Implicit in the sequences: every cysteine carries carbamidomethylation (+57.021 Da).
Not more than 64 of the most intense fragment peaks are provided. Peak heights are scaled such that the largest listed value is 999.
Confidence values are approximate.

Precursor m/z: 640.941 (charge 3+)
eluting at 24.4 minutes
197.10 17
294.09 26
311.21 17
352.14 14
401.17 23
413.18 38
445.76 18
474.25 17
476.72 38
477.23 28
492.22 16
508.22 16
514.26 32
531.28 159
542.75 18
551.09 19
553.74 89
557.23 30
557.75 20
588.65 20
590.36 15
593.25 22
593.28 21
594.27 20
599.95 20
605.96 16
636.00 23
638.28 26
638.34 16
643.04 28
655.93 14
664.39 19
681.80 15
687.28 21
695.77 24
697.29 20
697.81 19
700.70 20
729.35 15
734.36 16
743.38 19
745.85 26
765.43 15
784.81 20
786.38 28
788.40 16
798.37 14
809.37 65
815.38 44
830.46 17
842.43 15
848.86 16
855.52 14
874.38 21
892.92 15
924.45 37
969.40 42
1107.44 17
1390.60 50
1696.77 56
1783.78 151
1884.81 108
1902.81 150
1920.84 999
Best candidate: HSSTFSPAHCYDPVCR, 99%
Modifications: only the fixed ones
Elemental formula: C81H117N25O26S2
Matched intensity: 59%
Bonds covered: 8 of 15
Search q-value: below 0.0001
Order not fixed by the main ion series: S3-T4, F5-A8, P13-R16
Fragment assignments:
197.10 17 a2
294.09 26 ?
311.21 17 ?
352.14 14 ?
401.17 23 ?
413.18 38 b4
445.76 18 ?
474.25 17 ?
476.72 38 b9++
477.23 28 ?
492.22 16 ?
508.22 16 ?
514.26 32 ?
531.28 159 y4
542.75 18 ?
551.09 19 ?
553.74 89 y8++
557.23 30 ?
557.75 20 ?
588.65 20 ?
590.36 15 ?
593.25 22 ?
593.28 21 ?
594.27 20 ?
599.95 20 ?
605.96 16 ?
636.00 23 ?
638.28 26 b11++
638.34 16 ?
643.04 28 ?
655.93 14 ?
664.39 19 ?
681.80 15 ?
687.28 21 ?
695.77 24 b12++
697.29 20 ?
697.81 19 ?
700.70 20 ?
729.35 15 ?
734.36 16 ?
743.38 19 ?
745.85 26 ?
765.43 15 ?
784.81 20 ?
786.38 28 ?
788.40 16 ?
798.37 14 ?
809.37 65 y6
815.38 44 b8
830.46 17 ?
842.43 15 ?
848.86 16 y14++
855.52 14 ?
874.38 21 ?
892.92 15 ?
924.45 37 ?
969.40 42 y7
1107.44 17 ?
1390.60 50 ?
1696.77 56 y14
1783.78 151 y15
1884.81 108 ?
1902.81 150 ?
1920.84 999 prec

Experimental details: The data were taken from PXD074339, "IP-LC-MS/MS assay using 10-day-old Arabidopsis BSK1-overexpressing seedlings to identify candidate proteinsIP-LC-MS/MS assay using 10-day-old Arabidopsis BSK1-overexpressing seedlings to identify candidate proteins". Biological source: Arabidopsis thaliana. The sample: material: seedlings; time: 10 days; extract: anti-GFP immunoprecipitation. Digested with trypsin. Measured on timsTOF Pro (CID).